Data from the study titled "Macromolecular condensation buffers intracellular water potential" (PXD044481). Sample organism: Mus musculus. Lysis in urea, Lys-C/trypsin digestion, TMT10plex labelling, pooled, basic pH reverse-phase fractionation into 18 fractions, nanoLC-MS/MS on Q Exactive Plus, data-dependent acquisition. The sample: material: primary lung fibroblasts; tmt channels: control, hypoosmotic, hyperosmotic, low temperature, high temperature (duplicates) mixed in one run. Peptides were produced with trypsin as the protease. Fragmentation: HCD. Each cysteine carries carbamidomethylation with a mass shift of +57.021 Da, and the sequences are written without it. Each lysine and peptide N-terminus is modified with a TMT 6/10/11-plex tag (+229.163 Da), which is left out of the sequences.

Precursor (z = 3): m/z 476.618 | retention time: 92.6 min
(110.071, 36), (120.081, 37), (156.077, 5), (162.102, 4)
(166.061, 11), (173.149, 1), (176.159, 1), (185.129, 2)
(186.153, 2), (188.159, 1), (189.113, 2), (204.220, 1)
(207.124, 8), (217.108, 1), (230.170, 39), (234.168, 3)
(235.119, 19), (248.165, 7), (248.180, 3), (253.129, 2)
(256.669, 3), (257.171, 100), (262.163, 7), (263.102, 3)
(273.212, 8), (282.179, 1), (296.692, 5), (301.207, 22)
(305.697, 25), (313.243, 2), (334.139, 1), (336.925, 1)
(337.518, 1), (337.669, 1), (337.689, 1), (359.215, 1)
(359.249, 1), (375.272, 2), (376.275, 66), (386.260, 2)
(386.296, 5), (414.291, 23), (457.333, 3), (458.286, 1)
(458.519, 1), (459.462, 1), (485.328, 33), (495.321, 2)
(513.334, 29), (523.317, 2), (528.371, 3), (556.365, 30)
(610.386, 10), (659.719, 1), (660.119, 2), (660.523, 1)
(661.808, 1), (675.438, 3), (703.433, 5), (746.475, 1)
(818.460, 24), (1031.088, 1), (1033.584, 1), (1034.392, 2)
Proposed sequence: ALAAFDPHK 0.99
PTMs: only the fixed ones | Chemical formula: C61[13C]8H108N14[15N]2O16 | Theoretical neutral mass: 1426.8338 Da | Organism: Mus musculus | Residues whose order the peaks leave open: none
Annotation: 257.171 y2(2+), 376.275 y1, 230.170 cleaved tag, 120.081 imm. F, 110.071 imm. H, 485.328 b3, 556.365 b4, 513.334 y2, 305.697 y3(2+), 818.460 b6, 414.291 b2, 301.207 b1, 235.119 internal PH, 610.386 y3, 207.124 internal PH-CO, 273.212 a1, 386.296 a2, 703.433 b5, 528.371 a4, 263.102 internal FD, 457.333 a3, 675.438 a5, 495.321 y2-H2O, 185.129 internal LA, 359.249 y1-NH3, 334.139 internal AFD